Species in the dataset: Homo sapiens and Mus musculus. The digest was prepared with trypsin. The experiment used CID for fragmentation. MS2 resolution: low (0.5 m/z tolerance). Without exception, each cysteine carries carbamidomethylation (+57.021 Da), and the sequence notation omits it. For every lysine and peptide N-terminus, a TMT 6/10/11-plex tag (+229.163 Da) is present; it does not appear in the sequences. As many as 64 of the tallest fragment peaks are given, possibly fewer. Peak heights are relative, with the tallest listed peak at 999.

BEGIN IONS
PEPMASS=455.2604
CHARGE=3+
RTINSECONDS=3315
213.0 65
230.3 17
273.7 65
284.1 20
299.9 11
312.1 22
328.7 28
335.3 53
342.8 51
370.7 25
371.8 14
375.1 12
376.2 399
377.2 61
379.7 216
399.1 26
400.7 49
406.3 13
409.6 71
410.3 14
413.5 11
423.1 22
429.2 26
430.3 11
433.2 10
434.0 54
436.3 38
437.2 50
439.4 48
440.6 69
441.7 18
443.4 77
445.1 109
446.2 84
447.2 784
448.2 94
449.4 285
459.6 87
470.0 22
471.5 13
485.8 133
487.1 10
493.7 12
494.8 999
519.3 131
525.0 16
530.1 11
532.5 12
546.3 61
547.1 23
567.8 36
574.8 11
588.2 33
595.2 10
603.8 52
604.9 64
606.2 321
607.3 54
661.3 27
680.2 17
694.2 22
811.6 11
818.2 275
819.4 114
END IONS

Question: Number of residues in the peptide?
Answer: Length: 9 residues.

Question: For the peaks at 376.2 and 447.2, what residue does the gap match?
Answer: The separation is 71.0, consistent with alanine (A) at residue mass 71.0.

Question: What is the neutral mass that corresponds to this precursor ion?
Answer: Neutral mass = 3 × (m/z − 1.00728) = 1362.759 Da.

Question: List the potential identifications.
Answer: SAMSPDVAK 99%

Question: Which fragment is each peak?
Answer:
376.2 → y_1
377.2 → y_1 isotope
379.7 → y_5++
423.1 → y_6++
429.2 → y_2-H2O
447.2 → y_2
448.2 → y_2 isotope
449.4 → prec-H2O+++
459.6 → b_7++
485.8 → b_8-H2O++
494.8 → b_8++
519.3 → b_3
546.3 → y_3
547.1 → y_3 isotope
588.2 → b_4-H2O
606.2 → b_4
607.3 → b_4 isotope
661.3 → y_4
818.2 → b_6
819.4 → b_6 isotope

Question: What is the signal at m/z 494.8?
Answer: mz=494.8; ion=b_8++; description=the first 8 residues (SAMSPDVA), charge 2+